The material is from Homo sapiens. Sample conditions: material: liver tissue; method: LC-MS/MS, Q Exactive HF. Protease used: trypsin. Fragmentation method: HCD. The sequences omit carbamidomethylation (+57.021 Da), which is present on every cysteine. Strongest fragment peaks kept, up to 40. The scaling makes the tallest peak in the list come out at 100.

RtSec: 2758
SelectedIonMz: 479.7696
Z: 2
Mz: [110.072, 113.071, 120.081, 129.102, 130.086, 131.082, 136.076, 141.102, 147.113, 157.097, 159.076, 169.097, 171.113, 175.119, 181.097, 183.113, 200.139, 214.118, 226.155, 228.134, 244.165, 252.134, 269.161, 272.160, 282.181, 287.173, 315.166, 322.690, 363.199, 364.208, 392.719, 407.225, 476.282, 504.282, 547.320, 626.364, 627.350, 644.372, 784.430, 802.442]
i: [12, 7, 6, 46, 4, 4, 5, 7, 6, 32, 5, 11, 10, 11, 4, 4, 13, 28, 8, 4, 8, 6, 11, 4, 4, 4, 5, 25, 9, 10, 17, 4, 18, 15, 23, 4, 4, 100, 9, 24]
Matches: {"[+43.0058]-LGTPALTSR": "high, 99%"}
Mods: carbamylation on the N-terminus | Elemental formula: C40H71N13O14 | Calculated monoisotopic mass: 957.5243 Da | Intensity explained: 74% | Cleavages seen: 7 of 8 | Organism: Homo sapiens
Peak assignments: a1 (129.102), internal-GT-CO (131.082), internal-PA-CO (141.102), b1 (157.097), internal-GT (159.076), internal-PA (169.097), y1 (175.119), b2 (214.118), internal-PAL (282.181), a3 (287.173), b3 (315.166), y6 2+ (322.690), y3 (363.199), y7-H2O 2+ (364.208), y8-H2O 2+ (392.719), y4 (476.282), y5 (547.320), y6-H2O (626.364), y6-NH3 (627.350), y6 (644.372), y8 (802.442)